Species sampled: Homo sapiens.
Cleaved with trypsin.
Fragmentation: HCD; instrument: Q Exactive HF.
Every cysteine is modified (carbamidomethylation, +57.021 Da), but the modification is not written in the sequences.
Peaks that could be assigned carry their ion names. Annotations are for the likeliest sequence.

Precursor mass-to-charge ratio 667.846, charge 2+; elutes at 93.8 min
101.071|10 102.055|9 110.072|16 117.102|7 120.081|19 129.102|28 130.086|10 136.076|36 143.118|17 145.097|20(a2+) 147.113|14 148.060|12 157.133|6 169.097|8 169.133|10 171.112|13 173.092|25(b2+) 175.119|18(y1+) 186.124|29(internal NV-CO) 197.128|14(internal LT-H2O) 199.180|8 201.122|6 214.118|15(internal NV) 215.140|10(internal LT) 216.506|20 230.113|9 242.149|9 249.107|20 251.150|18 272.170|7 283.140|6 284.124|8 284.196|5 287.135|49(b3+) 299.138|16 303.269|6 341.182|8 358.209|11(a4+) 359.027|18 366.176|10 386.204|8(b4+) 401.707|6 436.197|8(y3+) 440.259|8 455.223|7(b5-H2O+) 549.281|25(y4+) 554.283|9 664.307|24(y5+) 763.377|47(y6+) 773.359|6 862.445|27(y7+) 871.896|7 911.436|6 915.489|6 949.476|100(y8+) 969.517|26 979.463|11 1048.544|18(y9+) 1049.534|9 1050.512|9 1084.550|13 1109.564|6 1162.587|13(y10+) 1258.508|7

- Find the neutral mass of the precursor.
  1333.677 Da, found by subtracting 1.00728 from the m/z and multiplying the difference by 2.

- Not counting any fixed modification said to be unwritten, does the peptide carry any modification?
  Modifications to report: none.

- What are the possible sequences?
  TANVSVVDLTCR (good)

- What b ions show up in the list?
  b2, b3 and b4.

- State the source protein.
  Glyceraldehyde-3-phosphate dehydrogenase (GAPDH, P04406), residues 237 to 248.

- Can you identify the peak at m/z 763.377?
  m/z 763.377: y6+, the last 6 residues (VDLTCR), charge 1+.